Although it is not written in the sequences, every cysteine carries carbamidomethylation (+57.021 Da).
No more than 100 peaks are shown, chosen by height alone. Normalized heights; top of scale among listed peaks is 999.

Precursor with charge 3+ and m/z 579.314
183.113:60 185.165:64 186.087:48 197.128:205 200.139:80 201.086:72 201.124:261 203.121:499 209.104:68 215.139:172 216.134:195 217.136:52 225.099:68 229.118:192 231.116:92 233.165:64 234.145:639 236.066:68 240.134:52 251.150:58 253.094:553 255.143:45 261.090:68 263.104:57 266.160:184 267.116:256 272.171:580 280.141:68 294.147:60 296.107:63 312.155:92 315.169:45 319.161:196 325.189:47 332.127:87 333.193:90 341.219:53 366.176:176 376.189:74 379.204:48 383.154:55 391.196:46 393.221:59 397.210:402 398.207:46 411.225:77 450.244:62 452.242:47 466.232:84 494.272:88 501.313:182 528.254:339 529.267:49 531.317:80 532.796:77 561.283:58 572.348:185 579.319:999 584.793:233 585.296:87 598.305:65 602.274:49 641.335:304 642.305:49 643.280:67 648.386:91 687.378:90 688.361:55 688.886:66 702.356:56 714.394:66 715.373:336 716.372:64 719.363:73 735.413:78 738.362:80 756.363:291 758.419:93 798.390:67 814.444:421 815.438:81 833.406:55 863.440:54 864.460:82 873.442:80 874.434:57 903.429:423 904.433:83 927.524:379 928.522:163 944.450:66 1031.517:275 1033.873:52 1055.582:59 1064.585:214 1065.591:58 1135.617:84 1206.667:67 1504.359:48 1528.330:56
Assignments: 272.171 y2 +PR, 715.373 y6, 814.444 y7 +V, 927.524 y8 +L, 1064.585 y9 +H, 532.796 y9(2+), 1135.617 y10 +A, 688.886 y13(2+) +AVA, 231.116 b2 +VM, 1206.667 b12, 255.143 y2-17, 203.121 a2, 280.141 int AAH, 315.169 int GKE, 332.127 int MEA, 716.372 y6 isotope, 928.522 y8 isotope, 1065.591 y9 isotope
Top candidate: VMEAVAAHLVGKEEPR (confidence 90%)
Formula: C75H126N22O23S; Calculated monoisotopic mass: 1734.9087 Da; Explained intensity: 24%; Bonds covered: 9 of 15; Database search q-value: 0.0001; Taxon: Leishmania mexicana; Observed mass: 1734.920 Da

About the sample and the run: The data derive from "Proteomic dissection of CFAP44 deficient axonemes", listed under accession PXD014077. In terms of species, the sample is from Leishmania mexicana MHOM/GT/2001/U1103. The study asks how loss of the axonemal protein CFAP44 changes the protein composition of the Leishmania mexicana flagellar axoneme. Flagellar skeletons were purified from CFAP44 knockout promastigotes and the parental Cas9 T7 line and compared by label-free quantitative proteomics. The sample: strain: MHOM/GT/2001/U1103 Cas9 T7; material: flagellar skeletons (axonemes) of promastigotes; genotype: parental (Cas9 T7); extract: detergent- and salt-insoluble flagellar skeleton fraction. The proteins underwent trypsin digestion. Acquisition: HCD on Q Exactive.